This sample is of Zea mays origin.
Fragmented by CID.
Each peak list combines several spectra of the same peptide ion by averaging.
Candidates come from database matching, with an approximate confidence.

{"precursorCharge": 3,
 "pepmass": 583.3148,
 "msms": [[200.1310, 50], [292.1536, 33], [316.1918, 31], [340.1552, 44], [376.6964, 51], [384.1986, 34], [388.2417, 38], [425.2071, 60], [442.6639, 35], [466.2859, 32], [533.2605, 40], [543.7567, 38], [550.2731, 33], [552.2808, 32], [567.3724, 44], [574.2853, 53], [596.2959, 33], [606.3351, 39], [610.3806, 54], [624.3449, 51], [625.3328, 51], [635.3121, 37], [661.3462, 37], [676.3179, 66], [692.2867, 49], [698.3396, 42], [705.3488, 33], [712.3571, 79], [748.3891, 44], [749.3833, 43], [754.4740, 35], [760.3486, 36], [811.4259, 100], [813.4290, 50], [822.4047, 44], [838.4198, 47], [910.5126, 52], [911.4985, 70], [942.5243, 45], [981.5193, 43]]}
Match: EIDPLQAAVVSVTFMK (0.90)
Chemical formula: C79H130N18O24S
Monoisotopic mass: 1746.9226 Da
Stretches of unproven order: E1-A7, V12-T13, F14-K16
Fragment ions: 340.1552 -> b3-H2O, 425.2071 -> y3, 550.2731 -> b5-H2O, 625.3328 -> y5, 712.3571 -> y6, 749.3833 -> b7-H2O, 811.4259 -> y7, 838.4198 -> b8, 910.5126 -> y8, 981.5193 -> y9